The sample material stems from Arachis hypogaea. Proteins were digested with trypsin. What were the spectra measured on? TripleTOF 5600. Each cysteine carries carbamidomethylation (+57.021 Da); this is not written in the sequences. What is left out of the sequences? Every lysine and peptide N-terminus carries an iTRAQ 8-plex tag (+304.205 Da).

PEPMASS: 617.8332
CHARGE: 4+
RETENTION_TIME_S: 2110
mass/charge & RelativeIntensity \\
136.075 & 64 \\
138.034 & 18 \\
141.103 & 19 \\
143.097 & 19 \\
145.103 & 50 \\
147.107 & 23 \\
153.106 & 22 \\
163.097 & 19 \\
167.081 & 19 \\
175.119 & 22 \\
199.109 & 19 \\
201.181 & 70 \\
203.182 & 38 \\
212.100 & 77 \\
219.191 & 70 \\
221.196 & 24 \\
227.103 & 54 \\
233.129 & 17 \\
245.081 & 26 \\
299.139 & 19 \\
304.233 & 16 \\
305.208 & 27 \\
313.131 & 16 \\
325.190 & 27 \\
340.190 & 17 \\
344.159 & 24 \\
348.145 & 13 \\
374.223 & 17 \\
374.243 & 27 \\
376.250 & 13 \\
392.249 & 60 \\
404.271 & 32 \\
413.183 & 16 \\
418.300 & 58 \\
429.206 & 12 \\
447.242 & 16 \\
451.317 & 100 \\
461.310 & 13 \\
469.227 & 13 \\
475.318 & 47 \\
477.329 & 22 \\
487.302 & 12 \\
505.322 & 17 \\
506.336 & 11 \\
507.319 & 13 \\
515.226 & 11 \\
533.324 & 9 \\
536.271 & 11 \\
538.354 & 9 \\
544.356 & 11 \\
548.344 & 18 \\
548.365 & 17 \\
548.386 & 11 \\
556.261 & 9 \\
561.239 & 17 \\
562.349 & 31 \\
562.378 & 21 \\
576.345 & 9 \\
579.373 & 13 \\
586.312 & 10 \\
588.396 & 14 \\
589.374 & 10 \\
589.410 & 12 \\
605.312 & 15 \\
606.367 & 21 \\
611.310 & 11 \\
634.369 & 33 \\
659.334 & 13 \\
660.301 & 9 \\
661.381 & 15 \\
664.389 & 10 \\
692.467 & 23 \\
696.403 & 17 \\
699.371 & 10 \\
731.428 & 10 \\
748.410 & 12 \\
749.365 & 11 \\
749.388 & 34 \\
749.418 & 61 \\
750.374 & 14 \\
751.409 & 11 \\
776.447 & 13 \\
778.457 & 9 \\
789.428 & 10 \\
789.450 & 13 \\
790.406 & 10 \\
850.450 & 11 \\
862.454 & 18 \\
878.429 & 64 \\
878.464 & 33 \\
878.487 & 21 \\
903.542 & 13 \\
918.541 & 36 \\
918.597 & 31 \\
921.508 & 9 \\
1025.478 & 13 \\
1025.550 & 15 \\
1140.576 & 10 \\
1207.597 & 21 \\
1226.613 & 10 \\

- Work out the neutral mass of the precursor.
  A neutral mass of 2467.304 Da follows from (m/z − 1.00728) × 4.

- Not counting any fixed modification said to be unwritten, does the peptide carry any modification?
  No reportable modification.

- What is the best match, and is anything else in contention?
  SIEDEFNSPNLPELQK [0.99]

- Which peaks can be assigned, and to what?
  305.21 -> whole tag | 392.25 -> b1 | 451.32 -> y1 | 477.33 -> a2 | 505.32 -> b2 | 507.32 -> y6-H2O 2+ | 562.35 -> y2-NH3 | 579.37 -> y2 | 606.37 -> a3 | 634.37 -> b3 | 692.47 -> y3 | 749.39 -> b4 | 878.43 -> b5 | 918.54 -> y5

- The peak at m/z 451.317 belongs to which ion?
  That peak, m/z 451.317, is y1: the last residue (K), charge 1+.